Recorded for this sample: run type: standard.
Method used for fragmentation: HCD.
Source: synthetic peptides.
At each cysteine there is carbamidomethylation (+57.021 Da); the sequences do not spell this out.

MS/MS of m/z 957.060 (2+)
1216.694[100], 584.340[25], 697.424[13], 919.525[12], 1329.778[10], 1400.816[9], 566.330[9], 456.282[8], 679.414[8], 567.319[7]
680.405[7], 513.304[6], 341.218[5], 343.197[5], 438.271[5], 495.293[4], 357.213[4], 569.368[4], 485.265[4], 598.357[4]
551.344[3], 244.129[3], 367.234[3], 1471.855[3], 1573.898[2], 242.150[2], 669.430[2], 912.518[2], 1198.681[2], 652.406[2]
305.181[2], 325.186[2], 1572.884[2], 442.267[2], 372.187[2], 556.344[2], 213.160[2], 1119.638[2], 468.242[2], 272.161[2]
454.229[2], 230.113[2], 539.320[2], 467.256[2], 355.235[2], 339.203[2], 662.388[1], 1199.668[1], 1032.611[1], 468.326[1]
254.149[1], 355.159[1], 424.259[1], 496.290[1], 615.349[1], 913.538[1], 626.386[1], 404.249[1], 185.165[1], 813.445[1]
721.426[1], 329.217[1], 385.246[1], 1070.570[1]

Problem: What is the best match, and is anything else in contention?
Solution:
1. VLQTAAIPSLPTGLFVSAK (very strong)

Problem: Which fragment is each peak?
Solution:
1216.694  y12
584.340  b6
697.424  b7
919.525  y9
1329.778  y13
1400.816  y14
566.330  b6-H2O
679.414  b7-H2O
567.319  b6-NH3
680.405  b7-NH3
513.304  b5
341.218  b3
343.197  internal-LQT
495.293  b5-H2O
357.213  internal-TAAI
244.129  internal-TAA
1471.855  y15
1573.898  y16 iso1
242.150  internal-LQ
669.430  a7
1198.681  y12-H2O
305.181  y3
325.186  internal-LQT-H2O
1572.884  y16
442.267  b4
372.187  internal-QTAA
556.344  a6
213.160  b2
1119.638  y11
272.161  internal-TGL
230.113  internal-QT
1199.668  y12-NH3
1032.611  y10
254.149  internal-TGL-H2O
424.259  b4-H2O
615.349  internal-PTGLFV
404.249  y4
185.165  a2
721.426  y7